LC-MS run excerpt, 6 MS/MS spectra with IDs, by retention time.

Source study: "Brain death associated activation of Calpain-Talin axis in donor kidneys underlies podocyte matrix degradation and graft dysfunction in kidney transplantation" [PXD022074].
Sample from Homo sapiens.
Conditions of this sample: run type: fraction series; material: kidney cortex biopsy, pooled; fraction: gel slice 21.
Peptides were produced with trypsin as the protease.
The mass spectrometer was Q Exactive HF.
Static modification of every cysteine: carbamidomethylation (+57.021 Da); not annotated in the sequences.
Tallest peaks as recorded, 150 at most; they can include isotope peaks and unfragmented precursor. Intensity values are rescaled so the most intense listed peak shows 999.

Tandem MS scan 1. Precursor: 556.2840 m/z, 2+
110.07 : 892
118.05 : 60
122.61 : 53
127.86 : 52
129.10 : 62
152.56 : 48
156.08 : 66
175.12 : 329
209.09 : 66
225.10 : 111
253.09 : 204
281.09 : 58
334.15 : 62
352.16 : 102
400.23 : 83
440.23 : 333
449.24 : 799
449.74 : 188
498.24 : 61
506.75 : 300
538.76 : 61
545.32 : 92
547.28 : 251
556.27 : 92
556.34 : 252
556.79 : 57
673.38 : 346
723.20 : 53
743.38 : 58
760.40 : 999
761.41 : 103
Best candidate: VDHSQNQKR
Assignment confidence: near certain, 99%
Cleavages seen: 6 of 8
Labelled peaks: 110.07 Imm-H, 175.12 y1, 225.10 int HS, 253.09 int DH, 334.15 b3-H2O, 352.16 b3, 440.23 y7-H2O(2+), 449.24 y7(2+), 449.74 y7(2+) iso1, 498.24 y8-NH3(2+), 506.75 y8(2+), 545.32 y4, 547.28 precursor-H2O(2+), 673.38 y5, 743.38 y6-NH3, 760.40 y6, 761.41 y6 iso1

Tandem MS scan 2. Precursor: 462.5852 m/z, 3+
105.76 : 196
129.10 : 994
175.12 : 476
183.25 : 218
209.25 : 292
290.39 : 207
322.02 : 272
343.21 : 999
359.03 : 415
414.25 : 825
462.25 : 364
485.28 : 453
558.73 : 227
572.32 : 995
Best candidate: LEKSEGGLSAAPAR
Assignment confidence: very likely, 90%
Cleavages seen: 5 of 13
Labelled peaks: 175.12 y1, 343.21 y3, 414.25 y4, 485.28 y5, 572.32 y6

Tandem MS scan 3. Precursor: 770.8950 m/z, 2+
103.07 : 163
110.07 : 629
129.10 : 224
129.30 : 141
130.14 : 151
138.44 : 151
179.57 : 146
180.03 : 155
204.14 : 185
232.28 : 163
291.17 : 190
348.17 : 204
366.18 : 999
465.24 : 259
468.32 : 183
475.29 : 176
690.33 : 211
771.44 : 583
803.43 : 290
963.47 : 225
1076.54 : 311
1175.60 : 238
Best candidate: EVHVLCLGLDNSGK
Assignment confidence: near certain, 99%
Cleavages seen: 7 of 13
Labelled peaks: 110.07 Imm-H, 129.10 y1-H2O, 204.14 y2, 291.17 y3, 348.17 b3-H2O, 366.18 b3, 465.24 b4, 690.33 y7, 803.43 y8, 963.47 y9, 1076.54 y10, 1175.60 y11

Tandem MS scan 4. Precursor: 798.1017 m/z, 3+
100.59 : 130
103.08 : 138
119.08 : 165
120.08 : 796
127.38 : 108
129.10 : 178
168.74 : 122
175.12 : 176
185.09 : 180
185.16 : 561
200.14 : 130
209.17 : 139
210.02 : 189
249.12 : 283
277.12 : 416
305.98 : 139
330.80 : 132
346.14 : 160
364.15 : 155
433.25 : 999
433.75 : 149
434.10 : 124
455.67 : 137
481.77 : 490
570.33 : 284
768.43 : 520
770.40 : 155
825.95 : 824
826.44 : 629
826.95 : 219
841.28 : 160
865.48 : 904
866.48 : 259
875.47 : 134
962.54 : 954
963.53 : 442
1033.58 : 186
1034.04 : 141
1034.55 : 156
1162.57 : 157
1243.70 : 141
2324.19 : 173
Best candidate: FESIAIAQEKLEAPPPTPGQLR
Assignment confidence: very likely, 90%
Cleavages seen: 8 of 21
Labelled peaks: 120.08 Imm-F, 175.12 y1, 249.12 a2, 277.12 b2, 346.14 b3-H2O, 364.15 b3, 433.25 y8(2+), 433.75 y8(2+) iso1, 481.77 y9(2+), 570.33 y5, 768.43 y7, 865.48 y8, 866.48 y8 iso1, 962.54 y9, 963.53 y9 iso1, 1033.58 y10

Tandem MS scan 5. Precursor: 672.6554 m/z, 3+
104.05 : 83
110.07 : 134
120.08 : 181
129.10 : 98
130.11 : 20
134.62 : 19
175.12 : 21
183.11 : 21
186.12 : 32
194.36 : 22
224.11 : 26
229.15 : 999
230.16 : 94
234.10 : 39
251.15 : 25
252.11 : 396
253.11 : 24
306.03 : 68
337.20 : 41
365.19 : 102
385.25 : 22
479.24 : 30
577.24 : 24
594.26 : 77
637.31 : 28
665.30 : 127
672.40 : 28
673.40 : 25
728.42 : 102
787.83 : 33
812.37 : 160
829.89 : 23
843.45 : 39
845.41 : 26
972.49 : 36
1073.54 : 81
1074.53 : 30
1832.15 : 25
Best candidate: GGHINDAFMTEDERLTPL
Assignment confidence: near certain, 99%
Cleavages seen: 11 of 17
Labelled peaks: 104.05 Imm-M, 110.07 Imm-H, 120.08 Imm-F, 224.11 a3, 229.15 y2, 230.16 y2 iso1, 234.10 b3-H2O, 251.15 int HI, 252.11 b3, 253.11 b3 iso1, 337.20 a4, 365.19 b4, 479.24 b5, 577.24 b6-NH3, 594.26 b6, 637.31 a7, 665.30 b7, 728.42 y6, 812.37 b8, 843.45 y7, 972.49 y8, 1073.54 y9

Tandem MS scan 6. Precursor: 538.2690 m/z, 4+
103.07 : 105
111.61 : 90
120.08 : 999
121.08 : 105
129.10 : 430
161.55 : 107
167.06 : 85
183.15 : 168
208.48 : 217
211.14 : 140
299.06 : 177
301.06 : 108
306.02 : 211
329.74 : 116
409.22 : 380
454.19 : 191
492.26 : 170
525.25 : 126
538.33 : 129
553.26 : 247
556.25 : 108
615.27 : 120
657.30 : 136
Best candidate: GAGHMVPTDKPLAAFTM[+15.9949]FSR
Assignment confidence: very likely, 90%
Cleavages seen: 5 of 19
Labelled peaks: 120.08 Imm-F, 121.08 Imm-F iso1, 183.15 int PL-CO, 211.14 int PL, 409.22 y3, 454.19 b5, 553.26 b6, 556.25 y4, 657.30 y5